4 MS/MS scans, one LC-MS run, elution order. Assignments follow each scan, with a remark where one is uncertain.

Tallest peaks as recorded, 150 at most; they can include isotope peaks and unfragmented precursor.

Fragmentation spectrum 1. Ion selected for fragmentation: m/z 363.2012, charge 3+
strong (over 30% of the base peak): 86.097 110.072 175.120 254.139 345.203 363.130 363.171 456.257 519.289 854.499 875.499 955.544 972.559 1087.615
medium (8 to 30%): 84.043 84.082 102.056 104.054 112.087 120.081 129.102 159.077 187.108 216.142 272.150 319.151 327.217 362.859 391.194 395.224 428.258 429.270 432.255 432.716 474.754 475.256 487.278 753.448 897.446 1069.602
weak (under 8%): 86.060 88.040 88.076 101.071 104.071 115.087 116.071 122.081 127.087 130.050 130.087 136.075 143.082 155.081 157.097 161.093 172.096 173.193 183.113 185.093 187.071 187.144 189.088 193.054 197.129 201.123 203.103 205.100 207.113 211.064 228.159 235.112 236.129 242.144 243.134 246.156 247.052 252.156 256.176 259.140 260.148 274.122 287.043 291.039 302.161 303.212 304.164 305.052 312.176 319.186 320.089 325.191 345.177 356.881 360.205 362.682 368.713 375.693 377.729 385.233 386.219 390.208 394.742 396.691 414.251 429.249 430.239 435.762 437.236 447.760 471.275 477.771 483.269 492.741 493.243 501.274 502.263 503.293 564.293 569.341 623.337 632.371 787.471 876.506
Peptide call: DSPRLKSER
Confidence in the match: likely
Neutral mass: 1086.582 Da
Ions assigned: {"84.04": "immonium E-H2O", "84.08": "immonium K-NH3", "86.10": "immonium L/I", "88.04": "a1", "102.06": "immonium E", "112.09": "immonium R-NH3", "175.12": "y1", "260.15": "y4++", "304.16": "y2", "345.18": "internal-KSE", "391.19": "y3", "394.74": "y6++", "477.77": "y8-H2O++", "501.27": "y4-H2O", "502.26": "y4-NH3", "519.29": "y4", "632.37": "y5", "955.54": "y8-NH3", "972.56": "y8"}

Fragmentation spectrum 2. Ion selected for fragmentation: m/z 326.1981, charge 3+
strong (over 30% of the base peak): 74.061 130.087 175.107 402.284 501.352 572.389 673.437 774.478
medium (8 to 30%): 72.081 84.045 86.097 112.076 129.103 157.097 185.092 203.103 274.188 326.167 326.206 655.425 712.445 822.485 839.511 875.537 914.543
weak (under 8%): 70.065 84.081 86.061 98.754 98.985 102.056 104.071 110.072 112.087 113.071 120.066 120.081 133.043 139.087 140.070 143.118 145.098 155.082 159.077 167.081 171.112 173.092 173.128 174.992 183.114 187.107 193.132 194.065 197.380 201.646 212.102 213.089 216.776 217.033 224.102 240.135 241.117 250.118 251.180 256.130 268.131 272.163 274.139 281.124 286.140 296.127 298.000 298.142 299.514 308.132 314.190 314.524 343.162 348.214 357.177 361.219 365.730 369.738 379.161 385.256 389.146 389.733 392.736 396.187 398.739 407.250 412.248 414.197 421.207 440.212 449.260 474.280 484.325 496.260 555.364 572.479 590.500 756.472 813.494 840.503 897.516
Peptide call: no reliable match
Neutral mass: 975.572 Da

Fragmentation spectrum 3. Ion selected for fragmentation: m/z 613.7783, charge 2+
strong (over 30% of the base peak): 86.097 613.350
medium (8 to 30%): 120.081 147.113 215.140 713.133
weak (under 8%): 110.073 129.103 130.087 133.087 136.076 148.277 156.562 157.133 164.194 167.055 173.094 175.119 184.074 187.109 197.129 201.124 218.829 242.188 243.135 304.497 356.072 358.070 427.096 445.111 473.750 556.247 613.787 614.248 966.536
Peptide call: not identified
Neutral mass: 1225.542 Da

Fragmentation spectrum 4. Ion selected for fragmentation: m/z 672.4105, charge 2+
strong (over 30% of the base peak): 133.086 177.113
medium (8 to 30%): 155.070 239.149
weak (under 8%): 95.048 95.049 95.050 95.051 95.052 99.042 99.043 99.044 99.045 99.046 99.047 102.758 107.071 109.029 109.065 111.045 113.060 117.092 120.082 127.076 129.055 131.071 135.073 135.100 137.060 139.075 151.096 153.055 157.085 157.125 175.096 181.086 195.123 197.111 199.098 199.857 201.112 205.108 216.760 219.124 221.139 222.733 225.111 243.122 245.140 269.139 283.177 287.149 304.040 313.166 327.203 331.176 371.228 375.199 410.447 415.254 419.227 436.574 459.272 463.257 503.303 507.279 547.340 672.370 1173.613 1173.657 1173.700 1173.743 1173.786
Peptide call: unidentified
Neutral mass: 1342.806 Da

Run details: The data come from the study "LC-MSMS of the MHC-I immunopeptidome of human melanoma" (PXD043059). The sample material stems from Homo sapiens. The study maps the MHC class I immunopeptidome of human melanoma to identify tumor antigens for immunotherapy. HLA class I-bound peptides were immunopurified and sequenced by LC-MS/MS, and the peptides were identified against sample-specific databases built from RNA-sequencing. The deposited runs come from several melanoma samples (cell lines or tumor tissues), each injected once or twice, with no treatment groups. Experimental condition: extract: MHC class I immunoprecipitated peptides. Digestion: none; peptides measured without protease treatment. The data come from orbitrap.